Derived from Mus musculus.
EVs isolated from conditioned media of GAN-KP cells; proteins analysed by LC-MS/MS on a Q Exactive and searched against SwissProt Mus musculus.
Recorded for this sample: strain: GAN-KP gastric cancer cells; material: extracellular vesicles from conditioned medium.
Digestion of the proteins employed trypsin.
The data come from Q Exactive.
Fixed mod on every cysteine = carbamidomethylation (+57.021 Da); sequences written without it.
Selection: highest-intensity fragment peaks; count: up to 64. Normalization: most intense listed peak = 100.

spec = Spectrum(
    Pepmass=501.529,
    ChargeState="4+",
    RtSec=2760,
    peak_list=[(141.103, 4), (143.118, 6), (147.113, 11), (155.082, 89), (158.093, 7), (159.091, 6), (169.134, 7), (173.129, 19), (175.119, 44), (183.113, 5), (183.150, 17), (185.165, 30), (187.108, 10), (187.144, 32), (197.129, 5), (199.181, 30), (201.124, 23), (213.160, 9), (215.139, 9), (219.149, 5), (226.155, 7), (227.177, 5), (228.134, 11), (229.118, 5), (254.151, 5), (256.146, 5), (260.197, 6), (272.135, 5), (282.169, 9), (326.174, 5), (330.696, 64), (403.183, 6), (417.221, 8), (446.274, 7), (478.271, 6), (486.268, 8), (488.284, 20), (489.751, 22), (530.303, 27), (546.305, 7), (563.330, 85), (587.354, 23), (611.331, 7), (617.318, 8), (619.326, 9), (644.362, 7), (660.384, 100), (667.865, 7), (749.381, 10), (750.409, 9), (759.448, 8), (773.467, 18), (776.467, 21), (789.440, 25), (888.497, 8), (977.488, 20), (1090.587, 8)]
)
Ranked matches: {"GPVPWHTINLDLPPYKR": 0.90}
Chemical formula: C95H143N25O23; Explained intensity: 57%; Backbone bonds with an ion: 7 of 16; Taxon: Mus musculus; Neutral mass: 2002.087 Da; Residues whose order the peaks leave open: G1-P2, P4-L10, P14-K16
What each peak is: 155.082 = b2, 158.093 = y1-NH3, 159.091 = immonium W, 169.134 = int(PV-CO), 175.119 = y1, 187.144 = int(TI-CO), 197.129 = int(PV), 201.124 = int(LD-CO), 215.139 = int(TI), 226.155 = a3, 228.134 = int(IN), 229.118 = int(LD), 254.151 = b3, 282.169 = y4++, 326.174 = int(DLP), 330.696 = y5++, 486.268 = int(PPYK), 546.305 = y4-NH3, 563.330 = y4, 617.318 = int(PVPWH), 660.384 = y5, 773.467 = y6, 888.497 = y7